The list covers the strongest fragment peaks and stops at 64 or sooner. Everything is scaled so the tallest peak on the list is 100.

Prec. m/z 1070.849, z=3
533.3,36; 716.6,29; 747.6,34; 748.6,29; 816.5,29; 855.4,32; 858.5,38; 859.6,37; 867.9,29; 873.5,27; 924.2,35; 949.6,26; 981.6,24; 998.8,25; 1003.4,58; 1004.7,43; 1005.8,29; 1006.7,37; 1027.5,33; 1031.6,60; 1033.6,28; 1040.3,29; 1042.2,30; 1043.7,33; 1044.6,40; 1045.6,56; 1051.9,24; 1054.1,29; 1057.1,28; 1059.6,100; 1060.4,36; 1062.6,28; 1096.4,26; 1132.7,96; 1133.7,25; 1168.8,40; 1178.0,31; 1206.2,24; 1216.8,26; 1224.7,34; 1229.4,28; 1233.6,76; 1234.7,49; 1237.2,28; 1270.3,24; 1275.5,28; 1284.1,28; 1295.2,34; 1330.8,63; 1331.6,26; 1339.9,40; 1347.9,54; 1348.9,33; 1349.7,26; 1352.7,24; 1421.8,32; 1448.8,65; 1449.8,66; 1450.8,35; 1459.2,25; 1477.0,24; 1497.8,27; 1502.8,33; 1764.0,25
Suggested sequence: ISNDKDALGENDNDFLTN(+0.98)TEQQTITATLK
Match confidence: 30%
Alternatives: ISNDKDALGENDN(+0.98)DFLTNTEQQTITATLK, 25%; ISN(+0.98)DKDALGENDNDFLTNTEQQTITATLK, 10%; ISNDKDALGEN(+0.98)DNDFLTNTEQQTITATLK, 5%
These differ only in where the modification sits.
Fragment annotation under the best match:
533.3,36 "y5"; 716.6,29 "?"; 747.6,34 "y7"; 748.6,29 "?"; 816.5,29 "?"; 855.4,32 "y15++"; 858.5,38 "?"; 859.6,37 "?"; 867.9,29 "?"; 873.5,27 "?"; 924.2,35 "?"; 949.6,26 "?"; 981.6,24 "?"; 998.8,25 "?"; 1003.4,58 "y9"; 1004.7,43 "?"; 1005.8,29 "?"; 1006.7,37 "?"; 1027.5,33 "y18++"; 1031.6,60 "?"; 1033.6,28 "y28+++"; 1040.3,29 "b19++"; 1042.2,30 "?"; 1043.7,33 "b10"; 1044.6,40 "?"; 1045.6,56 "?"; 1051.9,24 "?"; 1054.1,29 "?"; 1057.1,28 "?"; 1059.6,100 "?"; 1060.4,36 "?"; 1062.6,28 "?"; 1096.4,26 "?"; 1132.7,96 "y10"; 1133.7,25 "y10 13C"; 1168.8,40 "b21++"; 1178.0,31 "y21++"; 1206.2,24 "?"; 1216.8,26 "y11-NH3"; 1224.7,34 "?"; 1229.4,28 "?"; 1233.6,76 "y11"; 1234.7,49 "y11 13C"; 1237.2,28 "?"; 1270.3,24 "?"; 1275.5,28 "?"; 1284.1,28 "?"; 1295.2,34 "?"; 1330.8,63 "?"; 1331.6,26 "y12-NH3 or b24-NH3++"; 1339.9,40 "b24++"; 1347.9,54 "?"; 1348.9,33 "?"; 1349.7,26 "?"; 1352.7,24 "?"; 1421.8,32 "?"; 1448.8,65 "y26++"; 1449.8,66 "y13"; 1450.8,35 "y13 13C"; 1459.2,25 "?"; 1477.0,24 "?"; 1497.8,27 "?"; 1502.8,33 "?"; 1764.0,25 "?"

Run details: The study covers Bathymodiolus thermophilus and Bathymodiolus azoricus. Proteins were subjected to digestion with trypsin. Expect fragment mass errors of up to 0.5 m/z.